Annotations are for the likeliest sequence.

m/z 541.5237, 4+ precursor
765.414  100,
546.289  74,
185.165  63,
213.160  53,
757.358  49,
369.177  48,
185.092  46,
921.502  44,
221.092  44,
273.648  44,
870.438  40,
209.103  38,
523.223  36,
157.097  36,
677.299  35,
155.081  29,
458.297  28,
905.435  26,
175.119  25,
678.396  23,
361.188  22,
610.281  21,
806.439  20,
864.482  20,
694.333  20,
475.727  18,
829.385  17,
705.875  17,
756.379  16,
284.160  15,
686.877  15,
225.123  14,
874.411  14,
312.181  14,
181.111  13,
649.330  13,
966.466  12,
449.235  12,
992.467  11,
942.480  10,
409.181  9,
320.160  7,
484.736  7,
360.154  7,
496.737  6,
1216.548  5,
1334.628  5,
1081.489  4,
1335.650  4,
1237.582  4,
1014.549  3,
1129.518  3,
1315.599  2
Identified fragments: 157.097 a2, 175.119 y1, 185.092 b2, 225.123 y3^2+, 273.648 y4^2+, 284.160 b3, 312.181 y2, 360.154 internal-PFD, 369.177 internal-PGVD, 409.181 internal-SHSP, 449.235 y3, 496.737 y8^2+, 546.289 y4, 756.379 y13^2+, 905.435 y7, 992.467 y8, 1129.518 y9, 1216.548 y10
Top candidate: SPVPGVDPVVSHSPFDPHHR
How sure: 99%
Modified residues: none
Chemical formula: C97H143N29O28
Theoretical neutral mass: 2162.0657 Da
Cleavages seen: 11 of 19
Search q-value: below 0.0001
Precursor neutral mass: 2162.066 Da
Order taken from the database: S1-P2, P4-D7, P8-V10, P14-D16

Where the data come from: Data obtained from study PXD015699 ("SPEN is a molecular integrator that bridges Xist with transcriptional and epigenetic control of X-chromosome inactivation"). The biological source of the sample is Mus musculus. Sample conditions: material: nuclear extract; extract: GFP-trap immunoprecipitate. Digest: trypsin. Instrument and fragmentation method: Q Exactive HF-X, HCD.